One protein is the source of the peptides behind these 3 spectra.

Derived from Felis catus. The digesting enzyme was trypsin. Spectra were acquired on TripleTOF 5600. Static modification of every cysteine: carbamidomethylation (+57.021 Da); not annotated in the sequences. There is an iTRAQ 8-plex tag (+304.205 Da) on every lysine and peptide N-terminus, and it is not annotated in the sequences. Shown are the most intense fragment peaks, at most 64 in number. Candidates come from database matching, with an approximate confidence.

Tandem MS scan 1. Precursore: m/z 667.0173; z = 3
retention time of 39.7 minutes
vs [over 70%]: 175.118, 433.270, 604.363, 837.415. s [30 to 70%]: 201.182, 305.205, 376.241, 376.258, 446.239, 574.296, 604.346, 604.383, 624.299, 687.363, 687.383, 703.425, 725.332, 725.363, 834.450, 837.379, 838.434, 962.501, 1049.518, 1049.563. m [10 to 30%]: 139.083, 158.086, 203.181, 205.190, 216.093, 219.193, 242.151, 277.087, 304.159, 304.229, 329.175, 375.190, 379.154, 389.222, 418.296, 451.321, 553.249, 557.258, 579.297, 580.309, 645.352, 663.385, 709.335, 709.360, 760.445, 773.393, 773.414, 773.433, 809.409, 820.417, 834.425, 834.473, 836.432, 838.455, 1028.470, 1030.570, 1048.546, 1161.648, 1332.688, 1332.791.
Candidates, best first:
1. QM(ox)EQISQFLQAAER (very likely, 90%)
Peak annotations: b1+ at 433.270, y1+ at 175.118, b4+ at 837.415, y9+ at 1049.518, y6+ at 687.383, y7+ at 834.450, y5+ at 574.296, y8+ at 962.501, y4+ at 446.239, b2+ at 580.309, b3-CH4SO+ at 645.352, b3+ at 709.360, b4-CH4SO+ at 773.414, y5-NH3+ at 557.258, y2+ at 304.159, QFL internal at 389.222

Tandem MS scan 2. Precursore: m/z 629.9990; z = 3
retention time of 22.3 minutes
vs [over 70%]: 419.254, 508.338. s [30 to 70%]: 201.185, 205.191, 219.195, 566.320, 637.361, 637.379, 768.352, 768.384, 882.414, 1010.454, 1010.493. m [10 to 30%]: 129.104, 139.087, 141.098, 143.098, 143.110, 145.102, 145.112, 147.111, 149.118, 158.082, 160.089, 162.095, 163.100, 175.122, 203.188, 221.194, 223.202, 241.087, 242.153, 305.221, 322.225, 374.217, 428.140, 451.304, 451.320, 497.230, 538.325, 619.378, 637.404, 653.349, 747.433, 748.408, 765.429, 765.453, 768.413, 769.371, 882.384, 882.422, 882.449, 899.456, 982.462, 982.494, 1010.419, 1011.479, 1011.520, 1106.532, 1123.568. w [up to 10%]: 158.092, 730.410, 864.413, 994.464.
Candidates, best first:
1. NFSDNQLQEGK (near certain, 99%)
Peak annotations: b1+ at 419.254, y2+ at 508.338, b2+ at 566.320, y3+ at 637.379, b4+ at 768.384, b6+ at 1010.493, y4+ at 765.429, y1+ at 451.320, a2+ at 538.325, y4-NH3+ at 748.408, b3+ at 653.349, b7-NH3+ at 1106.532, y4-H2O+ at 747.433, b7+ at 1123.568, y4-H2O++ at 374.217, y3-H2O+ at 619.378, b5+ at 882.422, b5-H2O+ at 864.413

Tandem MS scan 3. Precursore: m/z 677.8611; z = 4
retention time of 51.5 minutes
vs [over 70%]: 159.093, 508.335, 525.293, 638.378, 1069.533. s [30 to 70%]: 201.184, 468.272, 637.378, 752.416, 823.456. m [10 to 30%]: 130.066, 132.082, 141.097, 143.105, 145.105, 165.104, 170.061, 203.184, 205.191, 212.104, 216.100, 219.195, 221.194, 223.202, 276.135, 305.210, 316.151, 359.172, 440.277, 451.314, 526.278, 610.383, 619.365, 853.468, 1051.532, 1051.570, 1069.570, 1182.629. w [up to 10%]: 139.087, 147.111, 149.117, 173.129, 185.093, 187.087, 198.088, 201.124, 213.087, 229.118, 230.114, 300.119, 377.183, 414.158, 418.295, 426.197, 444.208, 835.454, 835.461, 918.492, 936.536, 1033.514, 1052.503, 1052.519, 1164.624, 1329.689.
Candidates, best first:
1. YGINTTDIFQTVDLWEGK (near certain, 99%)
Peak annotations: y2+ at 508.335, b7+ at 1069.533, immonium W at 159.093, b2+ at 525.293, b3+ at 638.378, b1+ at 468.272, y3+ at 637.378, b4+ at 752.416, y4+ at 823.456, y1+ at 451.314, b8+ at 1182.629, a3+ at 610.383, b7-H2O+ at 1051.532, whole tag at 305.210, y3-H2O+ at 619.365, b5+ at 853.468, TVD internal at 316.151, y6+ at 1051.570, a1+ at 440.277, y6++ at 526.278, TV internal at 201.124, y5+ at 936.536, b9+ at 1329.689, QT internal at 230.114, DI internal at 229.118, b7-NH3+ at 1052.519, QTVD internal at 444.208, b5-H2O+ at 835.461, b8-H2O+ at 1164.624

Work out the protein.
Transgelin (TAGLN2, A0ABI7XMM5).

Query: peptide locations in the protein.
QMEQISQFLQAAER (157-170), YGINTTDIFQTVDLWEGK (171-188), NFSDNQLQEGK (229-239).

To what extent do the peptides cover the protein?
43 of 267 residues (16%).